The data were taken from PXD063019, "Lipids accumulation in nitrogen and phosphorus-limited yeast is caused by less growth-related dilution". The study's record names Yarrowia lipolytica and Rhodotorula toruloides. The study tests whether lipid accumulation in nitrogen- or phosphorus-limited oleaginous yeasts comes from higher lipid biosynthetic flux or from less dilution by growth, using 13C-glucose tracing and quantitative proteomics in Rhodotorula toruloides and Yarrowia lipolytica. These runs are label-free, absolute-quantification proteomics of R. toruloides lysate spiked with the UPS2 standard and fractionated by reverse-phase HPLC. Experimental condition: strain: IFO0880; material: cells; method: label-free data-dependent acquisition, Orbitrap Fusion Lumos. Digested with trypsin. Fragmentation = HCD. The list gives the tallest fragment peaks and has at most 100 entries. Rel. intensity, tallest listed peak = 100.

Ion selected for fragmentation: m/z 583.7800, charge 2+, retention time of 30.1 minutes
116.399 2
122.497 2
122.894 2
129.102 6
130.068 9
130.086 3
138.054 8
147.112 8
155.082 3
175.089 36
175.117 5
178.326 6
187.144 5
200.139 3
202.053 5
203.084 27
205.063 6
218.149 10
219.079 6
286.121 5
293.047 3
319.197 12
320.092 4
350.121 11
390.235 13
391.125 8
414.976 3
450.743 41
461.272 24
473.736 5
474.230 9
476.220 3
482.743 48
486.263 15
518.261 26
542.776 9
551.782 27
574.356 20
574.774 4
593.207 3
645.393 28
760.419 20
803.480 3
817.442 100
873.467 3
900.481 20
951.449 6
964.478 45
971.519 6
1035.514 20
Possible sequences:
#1 MAM(ox)GDALAATAK	99%
Chemical formula: C47H83N13O17S2
Calculated mass: 1165.5471 Da
Cleavages seen: 11 of 11
Peak identities: 147.112 [y1] | 218.149 [y2] | 319.197 [y3] | 390.235 [y4] | 461.272 [y5] | 574.356 [y6] | 645.393 [y7] | 760.419 [y8] | 817.442 [y9] | 964.478 [y10] | 482.743 [y10^2+] | 1035.514 [y11] | 518.261 [y11^2+] | 203.084 [b2] | 350.121 [b3] | 593.207 [b6] | 129.102 [y1-H2O] | 130.086 [y1-NH3] | 200.139 [y2-H2O] | 900.481 [y10-CH4SO] | 450.743 [y10-CH4SO^2+] | 473.736 [y10-H2O^2+] | 474.230 [y10-NH3^2+] | 971.519 [y11-CH4SO] | 486.263 [y11-CH4SO^2+] | 286.121 [b3-CH4SO] | 175.089 [a2] | 551.782 [prec-CH4SO^2+] | 574.774 [prec-H2O^2+] | 205.063 [internal-M(ox)G] | 219.079 [internal-AM(ox)] | 320.092 [internal-M(ox)GD] | 391.125 [internal-AM(ox)GD]